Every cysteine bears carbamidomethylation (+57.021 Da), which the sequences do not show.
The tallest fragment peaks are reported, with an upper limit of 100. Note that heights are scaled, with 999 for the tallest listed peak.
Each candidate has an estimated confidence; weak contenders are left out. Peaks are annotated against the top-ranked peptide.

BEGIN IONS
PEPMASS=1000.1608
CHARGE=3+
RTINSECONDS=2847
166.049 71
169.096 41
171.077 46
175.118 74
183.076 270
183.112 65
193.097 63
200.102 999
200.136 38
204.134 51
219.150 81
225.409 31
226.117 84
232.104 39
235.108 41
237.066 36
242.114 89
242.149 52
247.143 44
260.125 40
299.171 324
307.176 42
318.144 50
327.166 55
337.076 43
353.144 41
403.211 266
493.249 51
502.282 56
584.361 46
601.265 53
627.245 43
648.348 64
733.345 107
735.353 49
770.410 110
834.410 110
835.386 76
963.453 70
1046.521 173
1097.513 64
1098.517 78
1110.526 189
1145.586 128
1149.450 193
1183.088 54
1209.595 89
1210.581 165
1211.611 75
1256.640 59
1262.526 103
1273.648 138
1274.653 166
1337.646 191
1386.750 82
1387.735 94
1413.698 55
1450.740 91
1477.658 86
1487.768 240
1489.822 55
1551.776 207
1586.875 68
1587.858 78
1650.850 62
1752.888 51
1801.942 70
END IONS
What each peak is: 648.348: y5, 834.410: y7 +GE, 963.453: y8 +E, 1110.526: y9 +F, 1209.595: y10 +V, 1337.646: y11 +Q, 1450.740: y12 +I, 1551.776: y13 +T, 1650.850: y14 +V, 1183.088: y21++, 200.102: b2 +AQ, 299.171: b3 +V, 770.410: y7-CH4SO, 1046.521: y9-CH4SO, 1145.586: y10-CH4SO, 1273.648: y11-CH4SO, 1801.942: y16-CH4SO, 183.076: b2-NH3, 242.114: internal STA-H2O, 260.125: internal STA, 1274.653: y11-CH4SO M+1
Sequences that fit:
- AQVFSTAADNQNTVTIQVFEGERPM(ox)TK	strong, 90%
Mods: oxidation on M25; Molecular formula: C128H204N36O45S; Share of listed intensity explained: 52%; Observed mass: 2997.461 Da

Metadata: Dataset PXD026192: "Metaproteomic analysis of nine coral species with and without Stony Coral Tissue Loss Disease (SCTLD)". Sample details: organism: Dichocoenia stokesii; material: coral nubbin (tissue with skeleton). Enzyme: trypsin. MS used: Orbitrap Fusion Lumos.